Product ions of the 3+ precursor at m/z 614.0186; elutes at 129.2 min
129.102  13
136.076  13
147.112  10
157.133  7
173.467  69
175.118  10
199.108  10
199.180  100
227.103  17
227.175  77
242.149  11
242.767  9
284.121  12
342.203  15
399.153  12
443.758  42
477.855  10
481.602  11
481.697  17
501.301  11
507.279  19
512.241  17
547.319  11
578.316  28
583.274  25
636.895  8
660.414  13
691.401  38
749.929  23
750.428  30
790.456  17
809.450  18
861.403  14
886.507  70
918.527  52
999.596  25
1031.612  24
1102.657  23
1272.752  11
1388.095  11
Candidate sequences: {"ILDPEGLALGAVIASSK(+58.01)K": "70%"}
Observed mass: 1839.034 Da
Ions assigned: 147.11: y1; 507.28: y4; 578.32: y5; 691.40: y6; 918.53: y9; 1031.61: y10; 1102.66: y11; 1272.75: y13; 749.93: y15(2+); 227.18: b2; 342.20: b3; 809.45: b8; 129.10: y1-18; 199.18: a2; 199.11: int(PE-28); 227.10: int(PE); 242.15: int(GLA); 399.15: int(DPEG); 750.43: y15(2+) iso1

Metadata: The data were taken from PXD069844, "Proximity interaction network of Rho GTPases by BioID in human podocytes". This sample is of Homo sapiens origin. Sample conditions: material: immortalized podocytes, streptavidin pulldown. Proteolysis was carried out with trypsin. MS instrument: Orbitrap Fusion.